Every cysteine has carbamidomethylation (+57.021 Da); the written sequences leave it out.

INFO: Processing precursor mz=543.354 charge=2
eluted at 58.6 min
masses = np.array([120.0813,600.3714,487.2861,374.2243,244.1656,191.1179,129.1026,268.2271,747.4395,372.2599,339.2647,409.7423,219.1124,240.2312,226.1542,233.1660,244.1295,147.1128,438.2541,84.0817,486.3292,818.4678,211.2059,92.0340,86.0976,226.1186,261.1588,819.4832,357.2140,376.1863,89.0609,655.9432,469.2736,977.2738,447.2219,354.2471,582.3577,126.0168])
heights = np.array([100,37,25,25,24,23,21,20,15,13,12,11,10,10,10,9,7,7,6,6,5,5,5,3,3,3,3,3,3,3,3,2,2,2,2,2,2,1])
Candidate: (myr)-GAFLDKPK (0.90)
Modified residues: myristoylation on the N-terminus
Monoisotopic mass: 1084.6896 Da
Share of listed intensity explained: 92%
Backbone bonds with an ion: 7 of 7
Measured neutral mass: 1084.693 Da
Residues whose order the peaks leave open: none
Annotation: 147.1128 = y_1 | 244.1656 = y_2 | 372.2599 = y_3 | 487.2861 = y_4 | 600.3714 = y_5 | 747.4395 = y_6 | 374.2243 = y_6++ | 409.7423 = y_7++ | 268.2271 = b_1 | 339.2647 = b_2 | 486.3292 = b_3 | 129.1026 = y_1-H2O | 226.1542 = y_2-H2O | 354.2471 = y_3-H2O | 469.2736 = y_4-H2O | 582.3577 = y_5-H2O | 240.2312 = a_1 | 191.1179 = int AF-CO | 219.1124 = int AF | 233.1660 = int FL-CO | 244.1295 = int DK | 261.1588 = int FL | 357.2140 = int LDK | 376.1863 = int FLD | 447.2219 = int AFLD | 84.0817 = K-NH3 immonium | 86.0976 = L/I immonium | 120.0813 = F immonium

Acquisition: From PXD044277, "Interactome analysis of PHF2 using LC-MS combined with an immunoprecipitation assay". The sample derives from Homo sapiens. Conditions of this sample: strain: HepG2; material: cells; genotype: overexpression of Flag/SBP-tagged PHF2; extract: anti-Flag affinity pull-down; treatment: bait: Flag/SBP-PHF2. For digestion, trypsin was used. Spectra were acquired by HCD fragmentation; the instrument was Q Exactive.